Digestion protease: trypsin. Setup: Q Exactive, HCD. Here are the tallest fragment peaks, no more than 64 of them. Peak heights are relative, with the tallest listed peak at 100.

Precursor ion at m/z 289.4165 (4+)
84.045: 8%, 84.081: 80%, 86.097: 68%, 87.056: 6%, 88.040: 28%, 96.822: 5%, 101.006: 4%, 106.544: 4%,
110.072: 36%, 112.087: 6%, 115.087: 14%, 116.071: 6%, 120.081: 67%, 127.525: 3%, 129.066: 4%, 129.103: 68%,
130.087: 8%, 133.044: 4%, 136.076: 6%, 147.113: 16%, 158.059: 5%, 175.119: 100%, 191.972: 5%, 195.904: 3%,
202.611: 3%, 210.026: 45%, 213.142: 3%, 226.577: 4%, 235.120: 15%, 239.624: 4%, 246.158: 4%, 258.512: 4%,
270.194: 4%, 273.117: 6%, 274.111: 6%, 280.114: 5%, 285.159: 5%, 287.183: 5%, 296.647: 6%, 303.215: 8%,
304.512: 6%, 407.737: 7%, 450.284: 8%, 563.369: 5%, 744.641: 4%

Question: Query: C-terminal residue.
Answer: Arginine, i.e. R.

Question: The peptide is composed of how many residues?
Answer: A total of 9 residues.

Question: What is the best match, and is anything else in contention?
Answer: DKPHNIFKR
Confidence: 0.99

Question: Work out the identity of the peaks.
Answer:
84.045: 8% unassigned, 84.081: 80% imm(K-NH3), 86.097: 68% imm(L/I), 87.056: 6% imm(N), 88.040: 28% a(1), 96.822: 5% unassigned, 101.006: 4% unassigned, 106.544: 4% unassigned,
110.072: 36% imm(H), 112.087: 6% imm(R-NH3), 115.087: 14% unassigned, 116.071: 6% unassigned, 120.081: 67% imm(F), 127.525: 3% unassigned, 129.066: 4% unassigned, 129.103: 68% unassigned,
130.087: 8% unassigned, 133.044: 4% unassigned, 136.076: 6% unassigned, 147.113: 16% unassigned, 158.059: 5% unassigned, 175.119: 100% y(1), 191.972: 5% unassigned, 195.904: 3% unassigned,
202.611: 3% unassigned, 210.026: 45% unassigned, 213.142: 3% unassigned, 226.577: 4% unassigned, 235.120: 15% int. PH, 239.624: 4% b(4)²⁺, 246.158: 4% unassigned, 258.512: 4% unassigned,
270.194: 4% unassigned, 273.117: 6% unassigned, 274.111: 6% unassigned, 280.114: 5% unassigned, 285.159: 5% p-NH3⁴⁺, 287.183: 5% unassigned, 296.647: 6% b(5)²⁺, 303.215: 8% y(2),
304.512: 6% y(7)³⁺, 407.737: 7% y(6)²⁺, 450.284: 8% y(3), 563.369: 5% y(4), 744.641: 4% unassigned

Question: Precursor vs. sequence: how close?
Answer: The theoretical m/z is 289.4162, which gives an error of +1.1 ppm.

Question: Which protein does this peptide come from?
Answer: DnaJ homolog subfamily B member 1 (DNAJB1, P25685), residues 241 to 249.